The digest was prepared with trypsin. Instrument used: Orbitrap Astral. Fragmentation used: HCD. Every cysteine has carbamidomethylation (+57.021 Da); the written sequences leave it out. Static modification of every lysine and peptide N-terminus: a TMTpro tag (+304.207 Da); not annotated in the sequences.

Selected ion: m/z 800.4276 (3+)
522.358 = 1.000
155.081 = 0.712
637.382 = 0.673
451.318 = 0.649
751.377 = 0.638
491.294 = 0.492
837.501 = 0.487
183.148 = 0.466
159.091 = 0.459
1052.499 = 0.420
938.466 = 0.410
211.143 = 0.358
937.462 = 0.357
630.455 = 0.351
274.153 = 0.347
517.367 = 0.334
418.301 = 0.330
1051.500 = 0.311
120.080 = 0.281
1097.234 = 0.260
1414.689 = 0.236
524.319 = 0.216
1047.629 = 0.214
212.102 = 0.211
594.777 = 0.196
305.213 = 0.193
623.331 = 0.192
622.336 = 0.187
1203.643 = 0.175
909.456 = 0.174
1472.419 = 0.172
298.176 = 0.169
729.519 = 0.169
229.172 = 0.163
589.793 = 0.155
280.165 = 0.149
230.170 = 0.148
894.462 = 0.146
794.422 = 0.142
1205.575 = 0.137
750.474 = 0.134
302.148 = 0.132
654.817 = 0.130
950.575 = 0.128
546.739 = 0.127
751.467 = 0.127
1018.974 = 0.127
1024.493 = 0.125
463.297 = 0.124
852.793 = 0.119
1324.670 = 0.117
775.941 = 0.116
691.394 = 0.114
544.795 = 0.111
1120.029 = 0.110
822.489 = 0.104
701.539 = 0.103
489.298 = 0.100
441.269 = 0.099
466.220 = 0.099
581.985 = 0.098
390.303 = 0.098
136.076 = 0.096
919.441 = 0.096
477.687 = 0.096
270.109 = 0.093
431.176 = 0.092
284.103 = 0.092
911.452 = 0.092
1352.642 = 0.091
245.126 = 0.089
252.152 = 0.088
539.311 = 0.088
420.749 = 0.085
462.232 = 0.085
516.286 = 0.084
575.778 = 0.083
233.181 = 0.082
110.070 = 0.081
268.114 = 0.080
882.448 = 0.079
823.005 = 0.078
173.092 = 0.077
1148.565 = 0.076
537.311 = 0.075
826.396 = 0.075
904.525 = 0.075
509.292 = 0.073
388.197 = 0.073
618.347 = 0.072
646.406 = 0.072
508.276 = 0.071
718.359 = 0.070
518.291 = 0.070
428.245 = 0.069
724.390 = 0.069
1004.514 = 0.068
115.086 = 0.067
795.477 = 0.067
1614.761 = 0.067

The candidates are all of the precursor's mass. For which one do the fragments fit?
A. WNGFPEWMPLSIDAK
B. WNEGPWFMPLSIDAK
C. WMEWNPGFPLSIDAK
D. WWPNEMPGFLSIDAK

C
Count of matched b and y ions: 10 for A, 10 for B, 16 for C and 8 for D.

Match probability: 99%
Matched peaks: 120.080 imm. F, 159.091 imm. W, 280.165 int PLS-H2O, 298.176 int PLS, 302.148 int PGF, 305.213 whole tag, 451.318 y1, 463.297 a1, 491.294 b1, 522.358 y2, 524.319 y7++, 622.336 b2, 637.382 y3, 750.474 y4, 751.377 b3, 794.422 precursor-H2O+++, 837.501 y5, 909.456 a4, 919.441 b4-H2O, 937.462 b4, 938.466 b4 iso1, 950.575 y6, 1047.629 y7, 1051.500 b5, 1148.565 b6, 1205.575 b7, 1352.642 b8